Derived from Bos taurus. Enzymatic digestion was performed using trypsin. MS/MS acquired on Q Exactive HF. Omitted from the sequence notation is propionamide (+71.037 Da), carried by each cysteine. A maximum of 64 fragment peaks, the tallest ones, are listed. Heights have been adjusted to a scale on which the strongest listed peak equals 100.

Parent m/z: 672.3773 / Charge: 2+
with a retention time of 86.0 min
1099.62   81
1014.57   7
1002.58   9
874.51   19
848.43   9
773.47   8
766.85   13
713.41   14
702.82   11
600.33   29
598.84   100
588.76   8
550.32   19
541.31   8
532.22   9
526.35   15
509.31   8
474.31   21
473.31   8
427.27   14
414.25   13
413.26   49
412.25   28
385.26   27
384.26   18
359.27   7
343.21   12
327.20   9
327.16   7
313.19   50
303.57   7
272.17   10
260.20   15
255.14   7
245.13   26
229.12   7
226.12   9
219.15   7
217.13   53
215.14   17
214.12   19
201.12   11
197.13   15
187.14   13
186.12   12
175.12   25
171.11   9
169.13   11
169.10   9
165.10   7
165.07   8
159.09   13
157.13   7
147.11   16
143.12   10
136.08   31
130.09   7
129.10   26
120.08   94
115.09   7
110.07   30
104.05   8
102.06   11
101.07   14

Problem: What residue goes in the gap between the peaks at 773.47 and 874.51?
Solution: Here the gap is 101.04, a match for threonine (T) with its residue mass of 101.05.

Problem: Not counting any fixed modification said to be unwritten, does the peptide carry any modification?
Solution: No.

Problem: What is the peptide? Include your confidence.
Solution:
1) FPPQTWLSVLR (confidence 99%)

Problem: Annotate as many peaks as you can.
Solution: immonium Q at 101.07; immonium F at 120.08; immonium W at 159.09; y1 at 175.12; a2 at 217.13; b2 at 245.13; int. PQT at 327.16; y9-H2O++ at 541.31; y9++ at 550.32; y10++ at 598.84; y6 at 773.47; y7 at 874.51; y8 at 1002.58; y9 at 1099.62

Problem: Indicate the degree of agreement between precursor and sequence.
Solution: A theoretical m/z of 672.3772 puts the error at +0.2 ppm.

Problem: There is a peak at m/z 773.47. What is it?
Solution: m/z 773.47 is labelled y6, which refers to the last 6 residues (WLSVLR), charge 1+.

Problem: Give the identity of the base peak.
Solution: m/z 598.84 is y10++: the last 10 residues (PPQTWLSVLR), charge 2+.

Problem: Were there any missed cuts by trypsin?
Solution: No missed sites.